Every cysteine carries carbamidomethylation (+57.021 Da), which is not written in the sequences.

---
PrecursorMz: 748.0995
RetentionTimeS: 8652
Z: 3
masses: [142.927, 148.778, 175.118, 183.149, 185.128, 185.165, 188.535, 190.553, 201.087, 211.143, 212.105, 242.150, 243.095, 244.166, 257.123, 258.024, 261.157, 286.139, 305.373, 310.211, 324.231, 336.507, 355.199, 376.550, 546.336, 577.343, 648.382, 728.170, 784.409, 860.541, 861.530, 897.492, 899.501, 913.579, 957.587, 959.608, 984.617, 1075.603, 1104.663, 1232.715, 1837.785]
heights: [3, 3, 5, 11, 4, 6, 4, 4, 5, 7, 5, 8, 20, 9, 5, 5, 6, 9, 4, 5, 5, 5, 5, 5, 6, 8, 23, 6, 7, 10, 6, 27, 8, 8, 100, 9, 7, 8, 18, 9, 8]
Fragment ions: 175.118 is y(1) +R; 577.343 is y(5); 648.382 is y(6) +A; 860.541 is y(8) +IV; 957.587 is y(9) +P; 1104.663 is y(10) +F; 1232.715 is y(11) +Q; 185.128 is b(2) +IA; 784.409 is b(7); 897.492 is b(8) +L; 183.149 is internal-PI-CO; 211.143 is internal-PI; 212.105 is internal-PN; 242.150 is internal-IQ; 310.211 is internal-PIV
Candidate: IAIQM(ox)PNLLQFPIVAFAALR (very high, 99%)
Mods: oxidation on M5
Theoretical neutral mass: 2241.2708 Da
Precursor mass error: +2.6 ppm
Bond coverage: 10 of 19
Protein match: Long-chain-fatty-acid--CoA ligase (fadD, Q6MM42)
Protein's organism: Bdellovibrio bacteriovorus

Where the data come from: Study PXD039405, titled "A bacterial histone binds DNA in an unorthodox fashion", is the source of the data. Recorded for this sample: organism: Bdellovibrio bacteriovorus; material: cells; extract: whole cell extract; method: Q Exactive, HCD, 120 min gradient. The digestion used trypsin. The method of fragmentation was HCD.